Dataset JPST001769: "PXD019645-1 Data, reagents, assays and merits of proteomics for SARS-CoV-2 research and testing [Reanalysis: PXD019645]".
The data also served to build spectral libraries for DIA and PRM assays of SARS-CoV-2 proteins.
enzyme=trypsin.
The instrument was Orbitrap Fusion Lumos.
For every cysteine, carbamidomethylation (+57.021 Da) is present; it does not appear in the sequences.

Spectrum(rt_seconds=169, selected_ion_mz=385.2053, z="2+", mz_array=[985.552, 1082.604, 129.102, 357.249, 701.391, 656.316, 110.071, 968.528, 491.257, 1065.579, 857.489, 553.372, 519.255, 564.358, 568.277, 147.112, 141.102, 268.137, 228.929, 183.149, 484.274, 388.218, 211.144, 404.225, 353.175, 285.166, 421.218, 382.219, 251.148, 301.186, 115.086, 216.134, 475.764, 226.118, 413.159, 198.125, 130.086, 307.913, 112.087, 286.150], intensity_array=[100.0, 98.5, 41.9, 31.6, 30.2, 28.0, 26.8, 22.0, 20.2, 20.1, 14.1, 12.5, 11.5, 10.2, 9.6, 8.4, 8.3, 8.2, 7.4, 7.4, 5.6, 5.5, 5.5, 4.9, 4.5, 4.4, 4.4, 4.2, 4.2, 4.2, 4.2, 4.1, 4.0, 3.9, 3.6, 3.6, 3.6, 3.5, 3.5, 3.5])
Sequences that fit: {"IHMSGPK": "firm"}
Chemical formula: C33H56N10O9S; Theoretical neutral mass: 768.3952 Da; Matched intensity: 22%; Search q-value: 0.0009; Neutral mass: 768.396 Da; Order not shown by the fragments: G5-P6
Fragment assignments: {"H immonium": 110.07, "y1-H2O": 129.10, "y1-NH3": 130.09, "y1": 147.11, "b2": 251.15, "y3": 301.19, "y4": 388.22, "y5": 519.26, "y6": 656.32}